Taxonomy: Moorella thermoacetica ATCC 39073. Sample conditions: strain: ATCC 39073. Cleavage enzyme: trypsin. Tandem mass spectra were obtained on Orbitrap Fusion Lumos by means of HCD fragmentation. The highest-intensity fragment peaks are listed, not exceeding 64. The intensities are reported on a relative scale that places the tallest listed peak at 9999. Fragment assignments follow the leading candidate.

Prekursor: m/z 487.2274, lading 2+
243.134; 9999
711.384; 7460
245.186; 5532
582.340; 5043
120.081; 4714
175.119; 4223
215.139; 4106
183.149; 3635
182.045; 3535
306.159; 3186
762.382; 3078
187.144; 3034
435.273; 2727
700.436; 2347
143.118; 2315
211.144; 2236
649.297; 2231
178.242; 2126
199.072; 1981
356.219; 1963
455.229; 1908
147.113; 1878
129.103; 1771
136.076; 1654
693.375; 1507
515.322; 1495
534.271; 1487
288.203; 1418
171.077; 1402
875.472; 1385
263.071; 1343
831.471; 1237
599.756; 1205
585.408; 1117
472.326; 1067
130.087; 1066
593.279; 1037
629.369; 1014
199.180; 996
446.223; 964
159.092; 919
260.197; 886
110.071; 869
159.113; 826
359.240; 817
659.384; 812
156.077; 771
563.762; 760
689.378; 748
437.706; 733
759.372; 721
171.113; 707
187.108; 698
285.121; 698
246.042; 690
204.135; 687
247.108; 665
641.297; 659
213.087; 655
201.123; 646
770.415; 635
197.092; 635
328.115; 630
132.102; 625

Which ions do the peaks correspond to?
175.119 -> y1 | 288.203 -> y2 | 435.273 -> y3 | 582.340 -> y4 | 711.384 -> y5 | 263.071 -> b2 | 693.375 -> y5-H2O | 199.072 -> b2-CH4SO | 328.115 -> b3-CH4SO | 455.229 -> p-CH4SO++ | 120.081 -> immonium F

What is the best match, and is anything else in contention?
1. DM[+15.9949]EFFLR: 99%
Looks chimeric with: AAMDLILAR (2+, m/z 487.28): 359.240 -> y3 | 472.326 -> y4 | 585.408 -> y5 | 700.436 -> y6